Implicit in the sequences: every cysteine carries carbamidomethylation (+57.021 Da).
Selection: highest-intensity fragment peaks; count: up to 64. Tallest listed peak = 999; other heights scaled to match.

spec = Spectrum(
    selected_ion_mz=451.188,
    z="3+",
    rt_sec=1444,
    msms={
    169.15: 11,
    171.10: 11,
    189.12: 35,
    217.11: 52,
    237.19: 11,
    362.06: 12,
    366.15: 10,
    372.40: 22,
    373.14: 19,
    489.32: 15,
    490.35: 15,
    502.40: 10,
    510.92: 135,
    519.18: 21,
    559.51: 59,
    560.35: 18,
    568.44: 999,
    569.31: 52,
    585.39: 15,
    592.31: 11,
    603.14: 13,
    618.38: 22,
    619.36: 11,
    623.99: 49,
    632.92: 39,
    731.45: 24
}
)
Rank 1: SEDYNSHNTER 99%
Modified residues: none
Formula: C53H78N18O24
Monoisotopic mass: 1350.5436 Da
Matched intensity: 80%
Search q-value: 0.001
Organism: Bdellovibrio bacteriovorus
Precursor neutral mass: 1350.542 Da
Peaks accounted for: y4 = 519.18, y6++ = 372.40, y8++ = 510.92, y9++ = 568.44, y10++ = 632.92, b2 = 217.11, y10-H2O++ = 623.99, a2 = 189.12

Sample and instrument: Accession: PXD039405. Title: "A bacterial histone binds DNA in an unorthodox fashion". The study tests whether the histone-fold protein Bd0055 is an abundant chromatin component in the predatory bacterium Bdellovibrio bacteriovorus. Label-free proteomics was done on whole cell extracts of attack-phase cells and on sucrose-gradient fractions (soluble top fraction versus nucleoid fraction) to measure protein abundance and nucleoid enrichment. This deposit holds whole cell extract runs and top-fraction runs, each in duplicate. Experimental condition: organism: Bdellovibrio bacteriovorus; material: cells; extract: sucrose gradient top fraction (soluble cytosolic proteins); method: LTQ Orbitrap Velos, CID, 120 min stepped gradient. enzyme=trypsin. Frag. method: CID. Fragment tolerance: 0.5 m/z.